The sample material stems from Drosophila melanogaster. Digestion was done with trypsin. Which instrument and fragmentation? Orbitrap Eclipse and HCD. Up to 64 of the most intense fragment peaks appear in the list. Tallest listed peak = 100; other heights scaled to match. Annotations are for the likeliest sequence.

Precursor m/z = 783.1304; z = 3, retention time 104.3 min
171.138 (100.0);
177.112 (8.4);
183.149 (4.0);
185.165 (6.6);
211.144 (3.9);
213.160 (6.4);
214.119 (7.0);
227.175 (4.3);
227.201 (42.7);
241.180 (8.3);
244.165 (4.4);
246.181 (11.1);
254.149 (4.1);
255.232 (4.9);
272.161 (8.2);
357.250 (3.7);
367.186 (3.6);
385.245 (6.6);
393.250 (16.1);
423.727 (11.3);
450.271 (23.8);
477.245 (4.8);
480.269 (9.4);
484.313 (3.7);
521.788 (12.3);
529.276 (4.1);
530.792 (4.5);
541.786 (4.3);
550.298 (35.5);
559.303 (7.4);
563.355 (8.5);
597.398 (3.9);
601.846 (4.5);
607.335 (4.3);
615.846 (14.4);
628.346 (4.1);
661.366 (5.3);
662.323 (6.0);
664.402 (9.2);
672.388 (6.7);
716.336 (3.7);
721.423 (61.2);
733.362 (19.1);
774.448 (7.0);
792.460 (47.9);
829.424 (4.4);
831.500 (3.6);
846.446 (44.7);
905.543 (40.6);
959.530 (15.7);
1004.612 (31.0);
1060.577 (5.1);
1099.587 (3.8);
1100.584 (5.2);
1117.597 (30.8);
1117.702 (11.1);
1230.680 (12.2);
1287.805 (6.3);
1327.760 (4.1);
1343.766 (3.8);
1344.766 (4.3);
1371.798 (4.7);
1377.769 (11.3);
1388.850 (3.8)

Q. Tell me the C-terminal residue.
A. It is lysine (K).

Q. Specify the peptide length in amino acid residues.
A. The peptide is 23 residues long.

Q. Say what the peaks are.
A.
m/z 721.423: y7+
m/z 792.460: y8+
m/z 846.446: b8+
m/z 905.543: y9+
m/z 550.298: b11-H2O++
m/z 1004.612: y10+
m/z 1117.597: b11+
m/z 450.271: y4+
m/z 733.362: b7+
m/z 393.250: y3+
m/z 959.530: b9+
m/z 615.846: b12++
m/z 521.788: b10-H2O++
m/z 1230.680: b12+
m/z 423.727: b8++
m/z 1117.702: y11+
m/z 246.181: y2+
m/z 480.269: b9++
m/z 664.402: y6+
m/z 563.355: y5+
m/z 272.161: int(ITG)
m/z 559.303: b11++
m/z 774.448: y8-H2O+
m/z 672.388: b13++
m/z 385.245: int(LITG)
m/z 185.165: int(LV-CO)
m/z 213.160: int(LV)
m/z 1287.805: y13+
m/z 662.323: b6+
m/z 1060.577: b10+
m/z 477.245: b4+
m/z 530.792: b10++
m/z 829.424: b8-NH3+
m/z 1344.766: b13+ isotope
m/z 607.335: b12-NH3++
m/z 227.175: int(LI)
m/z 254.149: int(ITG-H2O)
m/z 1343.766: b13+
m/z 1388.850: y14+
m/z 1099.587: b11-H2O+
m/z 716.336: b7-NH3+
m/z 367.186: b7++

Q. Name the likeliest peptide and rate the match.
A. NAKYNAALITGILVLAGTIGFVK
Confidence in the match: 99%
Runners-up: none close

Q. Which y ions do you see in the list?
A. y2, y3, y4, y5, y6, y7, y8, y9, y10, y11, y13 and y14.

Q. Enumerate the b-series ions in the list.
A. b4, b6, b7, b8, b9, b10, b11, b12 and b13.